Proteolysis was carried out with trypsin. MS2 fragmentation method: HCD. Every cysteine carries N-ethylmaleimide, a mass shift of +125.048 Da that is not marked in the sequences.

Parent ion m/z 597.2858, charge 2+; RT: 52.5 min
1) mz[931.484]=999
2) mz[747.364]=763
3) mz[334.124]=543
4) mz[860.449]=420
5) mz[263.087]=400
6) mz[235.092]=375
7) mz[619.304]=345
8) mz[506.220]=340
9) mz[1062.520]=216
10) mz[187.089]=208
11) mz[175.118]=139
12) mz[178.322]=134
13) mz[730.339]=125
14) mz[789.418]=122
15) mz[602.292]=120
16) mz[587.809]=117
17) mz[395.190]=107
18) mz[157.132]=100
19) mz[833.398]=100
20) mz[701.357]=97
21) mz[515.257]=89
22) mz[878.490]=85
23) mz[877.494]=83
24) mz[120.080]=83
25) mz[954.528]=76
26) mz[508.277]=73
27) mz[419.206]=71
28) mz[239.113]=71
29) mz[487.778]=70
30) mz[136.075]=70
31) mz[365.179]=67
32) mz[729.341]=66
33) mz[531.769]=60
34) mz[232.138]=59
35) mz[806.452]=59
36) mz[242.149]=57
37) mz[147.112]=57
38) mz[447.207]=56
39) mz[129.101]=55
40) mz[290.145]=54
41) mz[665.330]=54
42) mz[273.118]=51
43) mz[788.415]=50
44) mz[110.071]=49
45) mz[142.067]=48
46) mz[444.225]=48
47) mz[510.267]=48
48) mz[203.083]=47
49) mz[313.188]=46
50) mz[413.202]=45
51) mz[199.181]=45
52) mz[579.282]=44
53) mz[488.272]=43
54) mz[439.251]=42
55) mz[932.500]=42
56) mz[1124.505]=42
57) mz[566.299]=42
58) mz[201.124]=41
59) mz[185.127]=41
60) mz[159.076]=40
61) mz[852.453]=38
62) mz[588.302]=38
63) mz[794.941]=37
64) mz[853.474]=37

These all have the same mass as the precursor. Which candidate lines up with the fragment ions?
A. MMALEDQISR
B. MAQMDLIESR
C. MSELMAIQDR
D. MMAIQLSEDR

Option D. Matched fragment ions of the b and y series: 9 for A, 4 for B, 4 for C and 12 for D.

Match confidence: confident, 99%
Assigned peaks:
157.132  int. AI-28
175.118  y1
185.127  int. AI
201.124  int. LS
203.083  int. MA
235.092  a2
242.149  int. IQ
263.087  b2
273.118  y2-17
290.145  y2
313.188  int. AIQ
334.124  b3
365.179  y6-18^2
444.225  int. MAIQ
447.207  b4
506.220  y4
531.769  y9^2
619.304  y5
729.341  y6-18
730.339  y6-17
747.364  y6
860.449  y7
931.484  y8
1062.520  y9